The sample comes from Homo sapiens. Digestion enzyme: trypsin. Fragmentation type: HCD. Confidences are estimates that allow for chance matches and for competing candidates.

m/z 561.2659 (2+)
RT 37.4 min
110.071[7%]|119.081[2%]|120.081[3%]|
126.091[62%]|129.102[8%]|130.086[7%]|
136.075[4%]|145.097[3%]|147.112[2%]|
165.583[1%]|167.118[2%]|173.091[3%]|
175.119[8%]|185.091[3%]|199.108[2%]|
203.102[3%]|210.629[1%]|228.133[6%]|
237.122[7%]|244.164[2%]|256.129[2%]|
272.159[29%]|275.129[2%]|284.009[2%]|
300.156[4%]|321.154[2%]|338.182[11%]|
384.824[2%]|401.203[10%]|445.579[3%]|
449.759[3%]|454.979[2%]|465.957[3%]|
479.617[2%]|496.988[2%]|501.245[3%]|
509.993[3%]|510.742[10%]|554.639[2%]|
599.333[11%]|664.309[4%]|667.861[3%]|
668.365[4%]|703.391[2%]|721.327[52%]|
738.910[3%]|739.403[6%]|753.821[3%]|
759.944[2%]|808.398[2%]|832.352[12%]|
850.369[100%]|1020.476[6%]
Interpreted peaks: y1 +R = 175.119, y2 +Y = 338.182, y3 +Y = 501.245, y4 +Y = 664.309, y5 +G = 721.327, y6 +E = 850.369, y7 +K[+42.0106] = 1020.476, y7++ = 510.742, b2 +TK[+42.0106] = 272.159, b3 +E = 401.203, y2-NH3 = 321.154, y6-H2O = 832.352, a2 = 244.164, internal-K[+42.0106]E = 300.156, imm. K(ac)-NH3 = 126.091, imm. Y = 136.075
Call: TK[+42.0106]EGYYYR
Chance of being right: 0.50
Alternatives: [+42.0106]-TKEGYYYR - 0.50
Taxon: Homo sapiens